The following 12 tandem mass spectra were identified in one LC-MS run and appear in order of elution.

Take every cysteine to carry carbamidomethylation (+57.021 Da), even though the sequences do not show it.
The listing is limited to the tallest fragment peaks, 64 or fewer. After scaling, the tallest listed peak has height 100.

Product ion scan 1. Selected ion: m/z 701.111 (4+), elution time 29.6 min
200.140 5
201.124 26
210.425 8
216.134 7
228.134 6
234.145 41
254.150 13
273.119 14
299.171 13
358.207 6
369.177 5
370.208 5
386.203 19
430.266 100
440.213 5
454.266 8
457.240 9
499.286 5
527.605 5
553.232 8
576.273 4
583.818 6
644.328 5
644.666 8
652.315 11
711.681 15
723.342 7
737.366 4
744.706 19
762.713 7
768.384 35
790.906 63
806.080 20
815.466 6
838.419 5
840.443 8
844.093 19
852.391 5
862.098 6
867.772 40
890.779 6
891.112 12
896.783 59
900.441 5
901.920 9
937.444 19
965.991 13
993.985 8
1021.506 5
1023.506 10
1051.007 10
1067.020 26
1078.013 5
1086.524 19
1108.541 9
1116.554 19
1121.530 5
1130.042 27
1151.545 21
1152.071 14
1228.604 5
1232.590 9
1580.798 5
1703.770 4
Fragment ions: [(234.145, "y2 +SK"), (430.266, "y4 +PV"), (583.818, "y11^2"), (1580.798, "y15"), (790.906, "y15^2"), (527.605, "y15^3"), (840.443, "y16^2 +V"), (965.991, "y18^2 +HN"), (644.328, "y18^3"), (1023.506, "y19^2 +D"), (1067.020, "y20^2 +S"), (711.681, "y20^3"), (1116.554, "y21^2 +V"), (744.706, "y21^3"), (1152.071, "y22^2 +A"), (768.384, "y22^3"), (806.080, "y23^3 +L"), (844.093, "y24^3 +N"), (867.772, "y25^3 +A"), (896.783, "y26^3 +S"), (201.124, "b2 +IS"), (386.203, "b4 +AN"), (499.286, "b5 +L"), (216.134, "y2-H2O"), (254.150, "b3-H2O"), (369.177, "b4-NH3"), (358.207, "a4"), (200.140, "int NL-CO"), (228.134, "int NL"), (273.119, "int SAN"), (299.171, "int ANL"), (370.208, "int ANLA"), (644.666, "y18^3 M+1")]
Possible peptides:
#1 ISANLAVSDHNVPTTDRSHGIADPVSK - 99%

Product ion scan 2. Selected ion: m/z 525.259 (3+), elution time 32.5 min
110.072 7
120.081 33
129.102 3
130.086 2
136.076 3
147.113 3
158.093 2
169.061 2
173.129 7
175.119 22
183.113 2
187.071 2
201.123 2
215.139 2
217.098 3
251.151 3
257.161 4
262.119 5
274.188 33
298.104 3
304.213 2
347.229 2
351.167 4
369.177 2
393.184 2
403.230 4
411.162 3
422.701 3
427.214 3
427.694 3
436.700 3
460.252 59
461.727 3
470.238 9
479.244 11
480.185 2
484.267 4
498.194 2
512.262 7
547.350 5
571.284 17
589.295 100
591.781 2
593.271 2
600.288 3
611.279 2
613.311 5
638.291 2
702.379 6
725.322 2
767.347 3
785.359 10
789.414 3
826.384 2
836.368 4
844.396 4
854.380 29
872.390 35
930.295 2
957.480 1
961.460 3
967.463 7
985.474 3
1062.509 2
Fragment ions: [(175.119, "y1 +R"), (274.188, "y2 +V"), (403.230, "y3 +E"), (460.252, "y4 +G"), (589.295, "y5 +E"), (702.379, "y6 +I"), (789.414, "y7 +S"), (961.460, "y9 +GD"), (1062.509, "y10 +T"), (600.288, "y11^2 +H"), (262.119, "b2 +FN"), (512.262, "b4 +LH"), (613.311, "b5 +T"), (785.359, "b7 +GD"), (393.184, "b7^2"), (872.390, "b8 +S"), (436.700, "b8^2"), (985.474, "b9 +I"), (158.093, "y1-NH3"), (257.161, "y2-NH3"), (571.284, "y5-H2O"), (767.347, "b7-H2O"), (854.380, "b8-H2O"), (427.694, "b8-H2O^2"), (967.463, "b9-H2O"), (484.267, "a4"), (844.396, "a8"), (957.480, "a9"), (169.061, "int EG-H2O"), (173.129, "int SI-CO"), (183.113, "int SI-H2O"), (187.071, "int EG"), (201.123, "int SI"), (251.151, "int LH"), (411.162, "int HTGD"), (110.072, "immonium H"), (120.081, "immonium F")]
Possible peptides:
#1 FNLHTGDSIEGEVR - 99%

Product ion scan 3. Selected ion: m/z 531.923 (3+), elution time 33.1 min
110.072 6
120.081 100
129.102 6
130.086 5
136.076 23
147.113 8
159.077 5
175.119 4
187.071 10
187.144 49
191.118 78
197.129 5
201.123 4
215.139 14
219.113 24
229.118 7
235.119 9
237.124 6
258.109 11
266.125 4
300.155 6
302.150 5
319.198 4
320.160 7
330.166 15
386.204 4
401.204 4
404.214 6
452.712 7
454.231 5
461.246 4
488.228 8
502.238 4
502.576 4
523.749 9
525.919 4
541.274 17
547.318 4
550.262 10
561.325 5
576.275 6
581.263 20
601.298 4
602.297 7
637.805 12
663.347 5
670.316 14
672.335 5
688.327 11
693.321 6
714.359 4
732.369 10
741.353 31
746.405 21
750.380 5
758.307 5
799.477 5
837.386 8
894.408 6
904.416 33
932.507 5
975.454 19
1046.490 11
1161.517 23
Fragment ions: [(147.113, "y1 +K"), (404.214, "y3 +QE"), (541.274, "y4 +H"), (670.316, "y5 +E"), (741.353, "y6 +A"), (904.416, "y7 +Y"), (452.712, "y7^2"), (975.454, "y8 +A"), (488.228, "y8^2"), (1046.490, "y9 +A"), (523.749, "y9^2"), (1161.517, "y10 +D"), (581.263, "y10^2"), (637.805, "y11^2 +L"), (688.327, "y12^2 +T"), (219.113, "b2 +AF"), (320.160, "b3 +T"), (129.102, "y1-H2O"), (130.086, "y1-NH3"), (386.204, "y3-H2O"), (302.150, "b3-H2O"), (601.298, "b6-H2O"), (672.335, "b7-H2O"), (191.118, "a2"), (525.919, "precursor-H2O^3"), (159.077, "int DA-CO"), (187.071, "int DA"), (187.144, "int TL-CO"), (197.129, "int TL-H2O"), (201.123, "int LD-CO"), (215.139, "int TL"), (229.118, "int LD"), (258.109, "int QE"), (266.125, "int HQ"), (300.155, "int LDA"), (330.166, "int TLD"), (401.204, "int TLDA"), (110.072, "immonium H"), (120.081, "immonium F"), (136.076, "immonium Y")]
Possible peptides:
#1 AFTLDAAYAEHQEK - 99%
Looks chimeric with: HPSEVLSVGQEITAK (3+, m/z 532.29): b2 235.119, y3 319.198, b5 550.262, y5 561.325, b6 663.347, y7 746.405, b7 750.380, y9 932.507

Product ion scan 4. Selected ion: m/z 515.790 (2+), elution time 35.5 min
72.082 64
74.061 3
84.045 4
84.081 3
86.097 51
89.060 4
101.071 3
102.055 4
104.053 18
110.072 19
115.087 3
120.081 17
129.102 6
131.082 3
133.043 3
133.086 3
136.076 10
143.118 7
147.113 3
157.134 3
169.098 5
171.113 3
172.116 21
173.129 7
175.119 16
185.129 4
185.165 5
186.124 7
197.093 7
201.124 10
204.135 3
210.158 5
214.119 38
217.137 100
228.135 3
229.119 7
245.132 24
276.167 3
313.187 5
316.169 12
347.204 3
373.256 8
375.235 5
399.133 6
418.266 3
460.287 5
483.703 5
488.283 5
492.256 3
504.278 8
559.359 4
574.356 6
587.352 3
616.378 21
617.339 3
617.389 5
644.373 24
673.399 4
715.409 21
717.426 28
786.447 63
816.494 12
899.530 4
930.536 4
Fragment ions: [(175.119, "y1 +R"), (373.256, "y3 +VV"), (488.283, "y4 +D"), (587.352, "y5 +V"), (644.373, "y6 +G"), (715.409, "y7 +A"), (786.447, "y8 +A"), (899.530, "y9 +I"), (245.132, "b2 +MI"), (316.169, "b3 +A"), (217.137, "a2"), (157.134, "int IA-CO"), (185.129, "int IA"), (228.135, "int AGV"), (72.082, "immonium V"), (86.097, "immonium L/I"), (104.053, "immonium M")]
Possible peptides:
#1 MIAAGVDVVR - 99%
Looks chimeric with: VNVTGVLATR (2+, m/z 515.31): b2 214.119, y2 276.167, b3 313.187, y3 347.204, y4 460.287, y5 559.359, y6 616.378, y7 717.426, y8 816.494, y9 930.536

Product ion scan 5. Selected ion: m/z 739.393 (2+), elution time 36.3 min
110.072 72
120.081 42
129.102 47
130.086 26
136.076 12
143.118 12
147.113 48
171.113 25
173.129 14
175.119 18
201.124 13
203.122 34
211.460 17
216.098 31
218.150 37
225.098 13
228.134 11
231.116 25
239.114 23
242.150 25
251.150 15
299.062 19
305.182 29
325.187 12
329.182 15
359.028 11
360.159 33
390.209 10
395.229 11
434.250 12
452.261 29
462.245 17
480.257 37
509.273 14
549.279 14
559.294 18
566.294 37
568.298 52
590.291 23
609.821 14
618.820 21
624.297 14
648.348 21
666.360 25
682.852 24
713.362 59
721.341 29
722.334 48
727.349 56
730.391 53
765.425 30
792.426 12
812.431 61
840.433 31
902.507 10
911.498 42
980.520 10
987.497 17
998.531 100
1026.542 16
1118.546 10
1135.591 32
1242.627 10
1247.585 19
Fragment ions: [(147.113, "y1 +K"), (218.150, "y2 +A"), (305.182, "y3 +S"), (509.273, "y5 +GF"), (566.294, "y6 +G"), (713.362, "y7 +F"), (812.431, "y8 +V"), (911.498, "y9 +V"), (998.531, "y10 +S"), (1135.591, "y11 +H"), (568.298, "y11^2"), (618.820, "y12^2 +T"), (682.852, "y14^2 +GA"), (171.113, "b2 +LG"), (242.150, "b3 +A"), (480.257, "b5 +TH"), (666.360, "b7 +SV"), (765.425, "b8 +V"), (1026.542, "b11 +FGG"), (129.102, "y1-H2O"), (130.086, "y1-NH3"), (201.124, "y2-NH3"), (980.520, "y10-H2O"), (559.294, "y11-H2O^2"), (609.821, "y12-H2O^2"), (325.187, "b4-H2O"), (462.245, "b5-H2O"), (549.279, "b6-H2O"), (648.348, "b7-H2O"), (1242.627, "b13-H2O"), (143.118, "a2"), (452.261, "a5"), (730.391, "precursor-H2O^2"), (225.098, "int HS"), (239.114, "int TH"), (110.072, "immonium H"), (120.081, "immonium F")]
Possible peptides:
#1 LGATHSVVFGGFSAK - 99%

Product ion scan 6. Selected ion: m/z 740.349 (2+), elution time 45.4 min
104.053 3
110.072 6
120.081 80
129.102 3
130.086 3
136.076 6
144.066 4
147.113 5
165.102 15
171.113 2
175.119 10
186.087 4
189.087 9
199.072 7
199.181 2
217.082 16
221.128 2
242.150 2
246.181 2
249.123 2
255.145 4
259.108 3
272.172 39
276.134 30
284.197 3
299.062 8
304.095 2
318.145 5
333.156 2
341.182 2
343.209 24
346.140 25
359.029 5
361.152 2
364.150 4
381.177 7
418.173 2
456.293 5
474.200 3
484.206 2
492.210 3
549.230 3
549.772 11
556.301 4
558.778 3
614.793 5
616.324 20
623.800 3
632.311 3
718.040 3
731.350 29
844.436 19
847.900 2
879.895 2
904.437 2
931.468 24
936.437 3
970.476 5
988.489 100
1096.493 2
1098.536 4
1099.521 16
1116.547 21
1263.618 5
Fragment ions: [(175.119, "y1 +R"), (272.172, "y2 +P"), (343.209, "y3 +A"), (456.293, "y4 +L"), (616.324, "y5 +C"), (731.350, "y6 +D"), (844.436, "y7 +L"), (931.468, "y8 +S"), (988.489, "y9 +G"), (1116.547, "y10 +Q"), (558.778, "y10^2"), (1263.618, "y11 +F"), (632.311, "y11^2"), (217.082, "b2 +DT"), (364.150, "b3 +F"), (492.210, "b4 +Q"), (549.230, "b5 +G"), (255.145, "y2-NH3"), (970.476, "y9-H2O"), (1098.536, "y10-H2O"), (1099.521, "y10-NH3"), (549.772, "y10-H2O^2"), (623.800, "y11-NH3^2"), (199.072, "b2-H2O"), (346.140, "b3-H2O"), (474.200, "b4-H2O"), (189.087, "a2"), (186.087, "int QG"), (221.128, "int TF-CO"), (249.123, "int TF"), (276.134, "int FQ"), (333.156, "int FQG"), (120.081, "immonium F")]
Possible peptides:
#1 DTFQGSLDCLAPR - 99%

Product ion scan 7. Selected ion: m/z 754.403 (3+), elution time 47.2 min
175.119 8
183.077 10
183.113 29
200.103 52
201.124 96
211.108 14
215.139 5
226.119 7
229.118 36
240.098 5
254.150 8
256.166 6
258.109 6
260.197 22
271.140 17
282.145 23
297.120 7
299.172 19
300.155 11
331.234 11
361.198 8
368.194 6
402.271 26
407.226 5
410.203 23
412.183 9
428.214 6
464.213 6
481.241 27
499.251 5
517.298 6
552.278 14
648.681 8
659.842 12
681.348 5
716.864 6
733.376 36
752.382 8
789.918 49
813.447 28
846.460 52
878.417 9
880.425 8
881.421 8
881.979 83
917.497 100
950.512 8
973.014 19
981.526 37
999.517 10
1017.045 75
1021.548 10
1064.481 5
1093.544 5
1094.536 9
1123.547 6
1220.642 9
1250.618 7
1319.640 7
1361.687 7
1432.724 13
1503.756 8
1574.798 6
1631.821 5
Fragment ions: [(260.197, "y2 +LK"), (331.234, "y3 +A"), (402.271, "y4 +A"), (517.298, "y5 +D"), (813.447, "y8 +PQA"), (407.226, "y8^2"), (999.517, "y10 +GE"), (659.842, "y12^2 +YR"), (733.376, "y13^2 +F"), (789.918, "y14^2 +L"), (846.460, "y15^2 +L"), (881.979, "y16^2 +A"), (917.497, "y17^2 +A"), (981.526, "y18^2 +Q"), (1017.045, "y19^2 +A"), (229.118, "b2 +EV"), (300.155, "b3 +A"), (428.214, "b4 +Q"), (499.251, "b5 +A"), (973.014, "y18-NH3^2"), (211.108, "b2-H2O"), (282.145, "b3-H2O"), (410.203, "b4-H2O"), (481.241, "b5-H2O"), (552.278, "b6-H2O"), (201.124, "a2"), (200.103, "int AQ"), (226.119, "int PQ"), (256.166, "int AAL"), (258.109, "int ADA"), (271.140, "int AQA"), (299.172, "int VAQ"), (412.183, "int GEPQ")]
Possible peptides:
#1 EVAQAALLFYRGEPQADAALK - 99%

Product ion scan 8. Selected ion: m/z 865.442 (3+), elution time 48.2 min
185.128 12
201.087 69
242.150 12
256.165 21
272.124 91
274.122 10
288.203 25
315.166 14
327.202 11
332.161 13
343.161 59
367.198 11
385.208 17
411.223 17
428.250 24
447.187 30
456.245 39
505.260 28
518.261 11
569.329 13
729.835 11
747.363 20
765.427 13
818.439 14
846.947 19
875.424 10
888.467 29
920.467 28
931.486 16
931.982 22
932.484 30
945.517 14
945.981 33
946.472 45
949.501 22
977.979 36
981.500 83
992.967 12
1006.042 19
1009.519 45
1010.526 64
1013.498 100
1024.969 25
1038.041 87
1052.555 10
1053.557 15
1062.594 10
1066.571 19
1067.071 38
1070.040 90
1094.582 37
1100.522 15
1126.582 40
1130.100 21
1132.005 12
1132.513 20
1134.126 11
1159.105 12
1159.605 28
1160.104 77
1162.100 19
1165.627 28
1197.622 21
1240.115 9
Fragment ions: [(765.427, "y7"), (1009.519, "y9 +PM(+15.99)"), (505.260, "y9^2"), (818.439, "y14^2"), (846.947, "y15^2 +G"), (920.467, "y16^2 +M(+15.99)"), (977.979, "y17^2 +D"), (1013.498, "y18^2 +A"), (1070.040, "y19^2 +L"), (1126.582, "y20^2 +L"), (1162.100, "y21^2 +A"), (1197.622, "y22^2 +A"), (201.087, "b2 +AE"), (272.124, "b3 +A"), (343.161, "b4 +A"), (456.245, "b5 +L"), (569.329, "b6 +L"), (945.517, "y9-CH4SO"), (888.467, "y16-CH4SO^2"), (945.981, "y17-CH4SO^2"), (981.500, "y18-CH4SO^2"), (1038.041, "y19-CH4SO^2"), (1094.582, "y20-CH4SO^2"), (1130.100, "y21-CH4SO^2"), (1165.627, "y22-CH4SO^2"), (315.166, "a4"), (428.250, "a5"), (256.165, "int AAL"), (385.208, "int EAAL"), (447.187, "int LADM(+15.99)")]
Possible peptides:
#1 AEAALLADM(+15.99)GPRPYLPM(+15.99)SGLVAYR - 90%

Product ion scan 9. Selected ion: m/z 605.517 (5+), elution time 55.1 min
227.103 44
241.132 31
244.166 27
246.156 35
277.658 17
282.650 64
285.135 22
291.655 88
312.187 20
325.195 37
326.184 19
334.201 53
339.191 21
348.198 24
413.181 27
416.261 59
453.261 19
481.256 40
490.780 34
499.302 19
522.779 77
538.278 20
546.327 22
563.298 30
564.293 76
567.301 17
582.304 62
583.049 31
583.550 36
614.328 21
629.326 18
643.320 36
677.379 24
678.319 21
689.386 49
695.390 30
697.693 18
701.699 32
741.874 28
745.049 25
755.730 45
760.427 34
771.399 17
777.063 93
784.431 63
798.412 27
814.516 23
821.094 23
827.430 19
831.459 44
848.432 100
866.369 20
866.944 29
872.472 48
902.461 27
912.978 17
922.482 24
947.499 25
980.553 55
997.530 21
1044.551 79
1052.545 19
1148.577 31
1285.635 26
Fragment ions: [(246.156, "y2 +AR"), (416.261, "y4 +GL"), (563.298, "y5 +M(+15.99)"), (678.319, "y6 +D"), (848.432, "y8 +GI"), (947.499, "y9 +V"), (1044.551, "y10 +P"), (522.779, "y10^2"), (741.874, "y14^2"), (798.412, "y15^2 +L"), (866.944, "y16^2 +H"), (902.461, "y17^2 +A"), (701.699, "y19^3 +WL"), (777.063, "y21^3 +PE"), (481.256, "b4"), (241.132, "b4^2"), (582.304, "b5 +T"), (291.655, "b5^2"), (695.390, "b6 +L"), (348.198, "b6^2"), (745.049, "b20^3"), (821.094, "b22^3 +ID"), (499.302, "y5-CH4SO"), (614.328, "y6-CH4SO"), (784.431, "y8-CH4SO"), (980.553, "y10-CH4SO"), (490.780, "y10-CH4SO^2"), (326.184, "b3-H2O"), (564.293, "b5-H2O"), (282.650, "b5-H2O^2"), (677.379, "b6-H2O"), (339.191, "b6-H2O^2"), (912.978, "b16-H2O^2"), (453.261, "a4"), (227.103, "int PE"), (285.135, "int FH"), (413.181, "int PEW")]
Possible peptides:
#1 PVFHTLPEWLAHLETAHPVGIDM(+15.99)GLAR - 99%

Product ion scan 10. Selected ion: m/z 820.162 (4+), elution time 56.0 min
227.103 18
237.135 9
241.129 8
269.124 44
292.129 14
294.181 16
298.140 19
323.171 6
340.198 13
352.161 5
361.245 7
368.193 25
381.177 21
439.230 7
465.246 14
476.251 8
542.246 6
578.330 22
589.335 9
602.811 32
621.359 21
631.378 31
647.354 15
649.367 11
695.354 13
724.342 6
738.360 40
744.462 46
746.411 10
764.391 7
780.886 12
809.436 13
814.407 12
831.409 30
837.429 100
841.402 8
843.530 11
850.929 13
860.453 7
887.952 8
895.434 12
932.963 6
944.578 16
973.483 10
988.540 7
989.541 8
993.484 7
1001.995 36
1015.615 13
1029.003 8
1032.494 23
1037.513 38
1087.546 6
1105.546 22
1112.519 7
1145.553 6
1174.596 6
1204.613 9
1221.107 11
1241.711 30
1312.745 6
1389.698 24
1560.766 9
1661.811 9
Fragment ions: [(294.181, "y2 +FK"), (649.367, "y6"), (764.391, "y7 +D"), (895.434, "y8 +M"), (1032.494, "y9 +H"), (1560.766, "y14"), (780.886, "y14^2"), (1661.811, "y15 +T"), (831.409, "y15^2"), (973.483, "y18^2 +GNI"), (1001.995, "y19^2 +G"), (1037.513, "y20^2 +A"), (1221.107, "y24^2"), (814.407, "y24^3"), (237.135, "b2 +HV"), (352.161, "b3 +D"), (465.246, "b4 +I"), (578.330, "b5 +L"), (738.360, "b6 +C"), (837.429, "b7 +V"), (1105.546, "b10 +PGN"), (1204.613, "b11 +V"), (602.811, "b11^2"), (1389.698, "b14 +AGG"), (695.354, "b14^2"), (887.952, "b18^2"), (1029.003, "y20-NH3^2"), (850.929, "b17-NH3^2"), (809.436, "a7"), (269.124, "int PGN"), (368.193, "int VPGN"), (439.230, "int PGNVA")]
Possible peptides:
#1 HVDILCVPGNVAGGNITGNPFLHMDGQAVFK - 99%

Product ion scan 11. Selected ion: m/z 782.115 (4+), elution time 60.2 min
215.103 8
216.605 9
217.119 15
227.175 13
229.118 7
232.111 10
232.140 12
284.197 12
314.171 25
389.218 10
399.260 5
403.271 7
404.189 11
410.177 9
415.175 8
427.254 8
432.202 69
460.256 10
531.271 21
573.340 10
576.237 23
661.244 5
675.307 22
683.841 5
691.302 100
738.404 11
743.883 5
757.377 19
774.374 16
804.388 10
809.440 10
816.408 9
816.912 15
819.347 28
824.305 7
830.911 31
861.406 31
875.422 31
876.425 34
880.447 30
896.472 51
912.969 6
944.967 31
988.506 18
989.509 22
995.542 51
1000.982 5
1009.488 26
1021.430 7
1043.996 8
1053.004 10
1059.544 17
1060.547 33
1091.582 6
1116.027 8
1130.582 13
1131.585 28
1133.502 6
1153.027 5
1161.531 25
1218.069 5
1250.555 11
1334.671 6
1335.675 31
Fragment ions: [(432.202, "y3 +PCR"), (216.605, "y3^2"), (531.271, "y4 +V"), (691.302, "y5 +C"), (804.388, "y6 +I"), (861.406, "y7 +G"), (1021.430, "y8 +C"), (229.118, "b2 +DL"), (1091.582, "b9"), (683.841, "b11^2 +M(+15.99)Q"), (757.377, "b12^2 +F"), (830.911, "b13^2 +F"), (880.447, "b14^2 +V"), (944.967, "b15^2 +E"), (1009.488, "b16^2 +E"), (1053.004, "b17^2 +S"), (1161.531, "b19^2 +CG"), (1218.069, "b20^2 +I"), (415.175, "y3-NH3"), (1000.982, "b16-NH3^2"), (1043.996, "b17-H2O^2"), (1153.027, "b19-NH3^2")]
Possible peptides:
#1 DLLEIVRDHM(+15.99)QFFVEESCGICVPCR - 99%
Looks chimeric with: ILGFAALTVVGDGDGR (2+, m/z 780.92): b2 227.175, y2 232.140, b3 284.197, y4 404.189, b6 573.340, y6 576.237, y7 675.307, y8 774.374, y9 875.422, y10 988.506, y11 1059.544, y12 1130.582, y14 1334.671

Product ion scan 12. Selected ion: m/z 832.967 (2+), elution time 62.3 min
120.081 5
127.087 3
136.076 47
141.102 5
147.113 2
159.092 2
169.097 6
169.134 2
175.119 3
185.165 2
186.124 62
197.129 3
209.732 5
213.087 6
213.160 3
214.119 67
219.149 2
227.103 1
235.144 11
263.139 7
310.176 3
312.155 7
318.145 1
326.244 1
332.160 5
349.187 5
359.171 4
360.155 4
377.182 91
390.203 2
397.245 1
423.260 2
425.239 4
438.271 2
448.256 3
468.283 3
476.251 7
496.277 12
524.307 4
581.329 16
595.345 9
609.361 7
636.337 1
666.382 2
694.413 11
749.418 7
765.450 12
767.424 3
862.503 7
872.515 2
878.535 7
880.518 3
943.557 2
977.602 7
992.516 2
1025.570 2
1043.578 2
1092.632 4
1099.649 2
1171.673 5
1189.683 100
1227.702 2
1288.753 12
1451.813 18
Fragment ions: [(147.113, "y1 +K"), (310.176, "y2 +Y"), (423.260, "y3 +L"), (524.307, "y4 +T"), (581.329, "y5 +G"), (694.413, "y6 +I"), (765.450, "y7 +A"), (878.535, "y8 +L"), (977.602, "y9 +V"), (1092.632, "y10 +D"), (1189.683, "y11 +P"), (595.345, "y11^2"), (1288.753, "y12 +V"), (1451.813, "y13 +Y"), (214.119, "b2 +NV"), (377.182, "b3 +Y"), (476.251, "b4 +V"), (1171.673, "y11-H2O"), (359.171, "b3-H2O"), (360.155, "b3-NH3"), (186.124, "a2"), (349.187, "a3"), (448.256, "a4"), (169.134, "int VP-CO"), (185.165, "int VL-CO"), (197.129, "int VP"), (213.087, "int PD"), (213.160, "int VL"), (235.144, "int VY-CO"), (263.139, "int VY"), (312.155, "int VPD"), (425.239, "int PDVL"), (496.277, "int PDVLA"), (609.361, "int PDVLAI"), (136.076, "immonium Y")]
Possible peptides:
#1 NVYVPDVLAIGTLYK - 99%

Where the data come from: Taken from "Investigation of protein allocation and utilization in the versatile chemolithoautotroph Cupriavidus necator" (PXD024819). Organism: Cupriavidus necator H16. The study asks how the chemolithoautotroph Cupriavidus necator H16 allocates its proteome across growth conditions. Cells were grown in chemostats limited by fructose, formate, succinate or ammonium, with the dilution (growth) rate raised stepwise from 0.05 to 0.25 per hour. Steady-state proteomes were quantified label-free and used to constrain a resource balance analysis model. The protein sample was treated with trypsin for digestion. The peptide ions were fragmented by HCD; the mass spectrometer was Q Exactive HF.